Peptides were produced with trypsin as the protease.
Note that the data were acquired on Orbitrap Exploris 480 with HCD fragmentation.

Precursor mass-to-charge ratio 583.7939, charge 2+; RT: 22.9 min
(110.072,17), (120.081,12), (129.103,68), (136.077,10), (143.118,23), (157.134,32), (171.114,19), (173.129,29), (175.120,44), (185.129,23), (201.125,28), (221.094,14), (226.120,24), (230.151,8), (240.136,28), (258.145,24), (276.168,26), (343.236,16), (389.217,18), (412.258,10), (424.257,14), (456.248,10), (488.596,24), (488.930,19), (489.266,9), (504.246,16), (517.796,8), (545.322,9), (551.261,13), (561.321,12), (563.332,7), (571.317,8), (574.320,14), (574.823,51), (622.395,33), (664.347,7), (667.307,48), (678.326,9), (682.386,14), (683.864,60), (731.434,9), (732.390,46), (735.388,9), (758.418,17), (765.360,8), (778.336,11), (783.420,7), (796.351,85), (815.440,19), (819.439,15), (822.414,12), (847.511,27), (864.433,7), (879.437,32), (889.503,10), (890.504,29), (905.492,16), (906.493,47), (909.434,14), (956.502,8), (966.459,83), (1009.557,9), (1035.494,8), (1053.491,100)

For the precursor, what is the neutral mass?
1165.573 Da, found by subtracting 1.00728 from the m/z and multiplying the difference by 2.

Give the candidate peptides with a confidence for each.
ISGIEYDVDR
Certainty: secure, 99%

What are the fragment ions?
* 136.077 = immonium Y
* 173.129 = a2
* 175.120 = y1
* 201.125 = b2
* 230.151 = a3
* 240.136 = b3-H2O
* 258.145 = b3
* 389.217 = y3
* 504.246 = y4
* 667.307 = y5
* 778.336 = y6-H2O
* 796.351 = y6
* 909.434 = y7
* 966.459 = y8
* 1053.491 = y9
Looks chimeric with: ALTPPEALHHHWLAR [z=3] - b2 185.129, y4 545.322, y5 682.386, y6 819.439, y7 956.502